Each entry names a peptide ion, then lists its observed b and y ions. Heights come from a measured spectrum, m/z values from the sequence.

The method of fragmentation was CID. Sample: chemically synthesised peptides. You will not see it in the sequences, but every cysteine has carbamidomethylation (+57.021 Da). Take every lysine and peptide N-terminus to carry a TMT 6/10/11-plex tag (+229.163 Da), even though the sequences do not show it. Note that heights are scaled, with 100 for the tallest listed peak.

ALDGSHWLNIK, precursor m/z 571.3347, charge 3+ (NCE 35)
301.207	1	b1
376.276	46	y1
405.719	84	b6^2
414.291	5	b2
451.787	6	y5^2
489.360	31	y2
498.759	73	b7^2
520.316	6	y6^2
529.318	39	b3
555.301	73	b8^2
586.340	10	b4
592.343	18	y8^2
603.403	100	y3
612.322	63	b9^2
668.864	22	b10^2
673.372	23	b5
706.398	13	y10^2
716.487	68	y4
810.431	40	b6
902.566	19	y5

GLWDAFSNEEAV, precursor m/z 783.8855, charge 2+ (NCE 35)
318.166	4	y3
400.276	5	b2
447.209	2	y4
561.251	5	y5
586.355	23	b3
648.284	33	y6
701.382	12	b4
772.419	23	b5
795.352	7	y7
866.389	5	y8
919.488	100	b6
981.416	7	y9
1006.520	18	b7
1120.562	16	b8
1249.605	12	b9
1378.648	11	b10

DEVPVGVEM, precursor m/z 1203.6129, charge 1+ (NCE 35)
345.197	7	b1
474.240	51	b2
573.308	100	b3
631.312	23	y6
670.361	10	b4
730.380	3	y7
769.429	32	b5
826.451	32	b6
925.519	60	b7
1054.562	63	b8

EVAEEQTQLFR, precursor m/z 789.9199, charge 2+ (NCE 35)
322.187	5	y2
359.213	86	b1
435.271	10	y3
458.281	62	b2
529.318	52	b3
563.330	19	y4
658.361	100	b4
664.378	19	y5
915.462	43	b6
921.479	67	y7
1016.510	24	b7
1050.521	43	y8
1121.559	90	y9
1144.568	33	b8
1220.627	95	y10
1257.652	33	b9
1404.721	33	b10

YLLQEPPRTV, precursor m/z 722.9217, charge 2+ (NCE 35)
375.235	3	y3
393.234	12	b1
470.267	3	y8^2
472.288	2	y4
506.318	15	b2
569.341	99	y5
613.858	17	b8^2
619.402	13	b3
664.382	8	b9^2
698.383	4	y6
747.460	16	b4
826.442	7	y7
876.503	100	b5
939.526	12	y8
973.556	3	b6
1052.610	13	y9

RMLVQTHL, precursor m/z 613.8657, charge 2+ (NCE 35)
269.161	18	y2
365.236	1	b4^2
370.208	10	y3
386.271	6	b1
429.265	8	b5^2
479.789	32	b6^2
498.267	4	y4
517.312	15	b2
548.318	100	b7^2
597.336	8	y5
630.396	8	b3
710.420	3	y6
729.464	21	b4
841.460	9	y7
857.523	28	b5
958.571	33	b6

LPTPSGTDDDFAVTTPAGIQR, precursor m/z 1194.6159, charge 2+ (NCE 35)
343.254	11	b1
440.307	3	b2
473.283	8	y4
541.355	22	b3
544.320	8	y5
641.373	42	y6
725.440	6	b5
742.421	19	y7
843.468	42	y8
883.509	11	b7
924.442	22	y18^2
942.537	17	y9
974.966	8	y19^2
998.536	42	b8
1013.574	22	y10
1023.492	22	y20^2
1113.562	44	b9
1160.642	100	y11
1228.589	39	b10
1275.669	53	y12
1375.658	3	b11
1390.696	44	y13
1446.695	6	b12
1505.723	14	y14
1545.763	14	b13
1606.771	6	y15
1646.811	11	b14
1663.792	8	y16
1747.859	6	b15
1750.824	3	y17
1847.877	31	y18
1915.949	3	b17
1948.925	3	y19
1972.970	3	b18